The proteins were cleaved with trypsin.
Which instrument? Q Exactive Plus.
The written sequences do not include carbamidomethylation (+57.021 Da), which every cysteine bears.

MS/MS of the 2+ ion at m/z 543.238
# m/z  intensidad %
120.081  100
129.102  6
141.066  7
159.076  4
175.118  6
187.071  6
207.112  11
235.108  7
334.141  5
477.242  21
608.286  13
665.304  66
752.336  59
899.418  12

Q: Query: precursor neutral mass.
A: First m/z − 1.00728, then × 2: 1084.461 Da.

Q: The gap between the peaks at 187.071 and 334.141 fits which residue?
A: With a residue mass of 147.068, phenylalanine (F) matches the gap of 147.070.

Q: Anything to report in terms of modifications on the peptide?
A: No modification to report.

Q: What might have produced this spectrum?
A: ADFSGMSSQR (almost certain, 99%)

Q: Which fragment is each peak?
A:
Imm-F 120.081
a2 159.076
y1 175.118
b2 187.071
FS-CO internal 207.112
FS internal 235.108
b3 334.141
y4 477.242
y5 608.286
y6 665.304
y7 752.336
y8 899.418